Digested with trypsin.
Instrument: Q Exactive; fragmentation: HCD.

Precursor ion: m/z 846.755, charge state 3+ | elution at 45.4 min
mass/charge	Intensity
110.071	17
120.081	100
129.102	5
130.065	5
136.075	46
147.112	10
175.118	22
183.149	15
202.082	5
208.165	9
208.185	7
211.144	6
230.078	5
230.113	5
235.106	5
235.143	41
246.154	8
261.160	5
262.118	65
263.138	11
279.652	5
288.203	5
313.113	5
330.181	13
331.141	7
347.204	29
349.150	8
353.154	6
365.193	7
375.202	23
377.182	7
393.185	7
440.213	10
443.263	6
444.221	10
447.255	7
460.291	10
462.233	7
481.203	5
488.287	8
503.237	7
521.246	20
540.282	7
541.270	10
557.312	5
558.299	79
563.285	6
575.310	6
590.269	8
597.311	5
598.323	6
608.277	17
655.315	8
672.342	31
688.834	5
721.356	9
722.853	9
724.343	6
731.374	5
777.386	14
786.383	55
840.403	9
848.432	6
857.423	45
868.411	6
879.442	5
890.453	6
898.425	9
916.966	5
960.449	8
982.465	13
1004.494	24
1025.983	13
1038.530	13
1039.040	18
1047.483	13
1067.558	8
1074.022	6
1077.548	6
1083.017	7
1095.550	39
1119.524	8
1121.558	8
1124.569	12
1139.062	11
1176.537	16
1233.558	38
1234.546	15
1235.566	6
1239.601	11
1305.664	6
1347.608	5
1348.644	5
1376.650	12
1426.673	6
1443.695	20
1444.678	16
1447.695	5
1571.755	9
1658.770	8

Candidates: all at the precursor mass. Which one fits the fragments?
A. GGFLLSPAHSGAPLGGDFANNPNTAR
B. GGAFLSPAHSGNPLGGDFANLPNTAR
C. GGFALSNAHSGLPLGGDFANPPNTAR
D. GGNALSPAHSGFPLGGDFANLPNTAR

The answer is A. Matched fragment ions of the b and y series: 24 for A, 6 for B, 7 for C and 6 for D.

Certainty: confident, 99%
What each peak is: 110.071 [Imm-H], 120.081 [Imm-F], 175.118 [y1], 183.149 [int PL-CO], 211.144 [int PL], 230.078 [int GGD], 246.154 [y2], 261.160 [int FL], 262.118 [b3], 279.652 [y5(2+)], 330.181 [y3-NH3], 347.204 [y3], 353.154 [int AHSG], 375.202 [b4], 393.185 [int SPAH], 440.213 [int PLGGD], 444.221 [y4-NH3], 460.291 [a5], 488.287 [b5], 521.246 [int PAHSGA], 540.282 [y5-H2O], 541.270 [y5-NH3], 557.312 [b6-H2O], 558.299 [y5], 575.310 [b6], 608.277 [y12-H2O(2+)], 655.315 [y6-NH3], 672.342 [y6], 786.383 [y7], 840.403 [y8-NH3], 857.423 [y8], 898.425 [y18(2+)], 982.465 [y20(2+)], 1004.494 [y9], 1025.983 [y21(2+)], 1067.558 [a12], 1074.022 [y22-NH3(2+)], 1077.548 [b12-H2O], 1095.550 [b12], 1119.524 [y10], 1139.062 [y23(2+)], 1176.537 [y11], 1233.558 [y12], 1426.673 [y14-NH3], 1443.695 [y14], 1571.755 [y16], 1658.770 [y17]